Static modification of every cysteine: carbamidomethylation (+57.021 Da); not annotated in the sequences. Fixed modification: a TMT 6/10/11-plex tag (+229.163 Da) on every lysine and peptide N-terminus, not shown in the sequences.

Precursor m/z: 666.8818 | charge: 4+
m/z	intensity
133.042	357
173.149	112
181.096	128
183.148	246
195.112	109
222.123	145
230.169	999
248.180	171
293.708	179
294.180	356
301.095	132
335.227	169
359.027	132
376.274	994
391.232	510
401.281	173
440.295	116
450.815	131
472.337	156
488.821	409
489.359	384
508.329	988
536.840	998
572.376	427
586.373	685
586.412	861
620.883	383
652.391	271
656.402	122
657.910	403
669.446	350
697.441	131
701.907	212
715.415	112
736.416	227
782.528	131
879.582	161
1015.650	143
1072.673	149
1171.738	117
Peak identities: [(230.169, "intact tag"), (536.840, "b6++"), (376.274, "y1"), (508.329, "b5++"), (586.412, "y3"), (586.373, "b7++"), (488.821, "y7-H3PO4++"), (489.359, "y2"), (133.042, "imm C(cam)"), (669.446, "y4-H3PO4"), (736.416, "b10-H2O++"), (701.907, "b9++"), (293.708, "y3++"), (401.281, "b3++"), (335.227, "y4-H3PO4++"), (879.582, "y6-H3PO4"), (1072.673, "b6"), (1015.650, "b5"), (450.815, "b4++"), (782.528, "y5-H3PO4"), (1171.738, "b7"), (440.295, "y6-H3PO4++"), (195.112, "int(PP)")]
Candidates:
1) KLTVN(deam)GVCASTPPLT(ph)PIK (prob. 90%)
Share of listed intensity explained: 70% | Species: Homo sapiens | Neutral mass: 2663.498 Da | Order not shown by the fragments: K1-T3, C8-A9, S10-T15

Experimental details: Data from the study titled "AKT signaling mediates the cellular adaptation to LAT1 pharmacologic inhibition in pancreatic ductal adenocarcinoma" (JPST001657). The sample under study is from Homo sapiens. The enzyme used for digestion was trypsin. Which instrument? Q Exactive.